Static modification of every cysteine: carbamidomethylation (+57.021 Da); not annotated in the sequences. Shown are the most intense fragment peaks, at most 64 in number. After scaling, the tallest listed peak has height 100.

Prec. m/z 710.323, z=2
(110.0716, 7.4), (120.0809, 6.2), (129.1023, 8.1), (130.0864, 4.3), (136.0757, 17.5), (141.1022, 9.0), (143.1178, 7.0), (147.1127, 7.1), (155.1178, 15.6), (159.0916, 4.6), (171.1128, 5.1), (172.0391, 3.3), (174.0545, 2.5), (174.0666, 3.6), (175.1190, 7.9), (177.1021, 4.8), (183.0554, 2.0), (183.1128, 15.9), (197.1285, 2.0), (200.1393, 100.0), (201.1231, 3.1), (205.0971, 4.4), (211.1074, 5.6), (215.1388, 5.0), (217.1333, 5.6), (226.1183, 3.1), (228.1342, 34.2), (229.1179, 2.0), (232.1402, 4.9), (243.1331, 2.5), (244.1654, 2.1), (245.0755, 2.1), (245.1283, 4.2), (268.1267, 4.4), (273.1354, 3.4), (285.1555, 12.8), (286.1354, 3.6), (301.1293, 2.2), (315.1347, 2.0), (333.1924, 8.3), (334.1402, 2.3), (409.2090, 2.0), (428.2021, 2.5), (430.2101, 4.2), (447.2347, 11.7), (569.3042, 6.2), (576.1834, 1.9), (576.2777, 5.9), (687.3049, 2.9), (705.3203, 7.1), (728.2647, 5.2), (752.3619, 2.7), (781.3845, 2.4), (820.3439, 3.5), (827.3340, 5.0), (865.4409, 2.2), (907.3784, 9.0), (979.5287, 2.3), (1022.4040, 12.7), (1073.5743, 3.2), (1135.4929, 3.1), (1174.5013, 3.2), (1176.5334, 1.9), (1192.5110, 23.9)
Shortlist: {"NIGLDSDEENWK": "99%"}
Molecular formula: C60H90N16O24 | Calculated monoisotopic mass: 1418.6314 Da | Matched intensity: 64% | Bond coverage: 10 of 11 | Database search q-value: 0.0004 | Neutral mass: 1418.631 Da | Residues the ladder does not order: N1-I2
Fragment ions: 129.1023 -> y(1)-H2O; 130.0864 -> y(1)-NH3; 143.1178 -> internal-IG-CO; 147.1127 -> y(1); 159.0916 -> W immonium; 171.1128 -> internal-IG; 200.1393 -> a(2); 201.1231 -> internal-LD-CO; 211.1074 -> b(2)-NH3; 228.1342 -> b(2); 229.1179 -> internal-LD; 245.0755 -> internal-DE; 268.1267 -> b(3)-NH3; 273.1354 -> internal-NW-CO; 285.1555 -> b(3); 301.1293 -> internal-NW; 333.1924 -> y(2); 430.2101 -> y(3)-NH3; 447.2347 -> y(3); 576.2777 -> y(4); 687.3049 -> y(5)-H2O; 705.3203 -> y(5); 820.3439 -> y(6); 827.3340 -> b(8)-NH3; 907.3784 -> y(7); 1022.4040 -> y(8); 1135.4929 -> y(9); 1174.5013 -> y(10)-H2O; 1192.5110 -> y(10)

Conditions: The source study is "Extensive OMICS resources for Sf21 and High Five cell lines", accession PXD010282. The study covers Spodoptera frugiperda and Trichoplusia ni. The digestion used trypsin. Charge deconvolution was applied to those fragments whose charge was readable.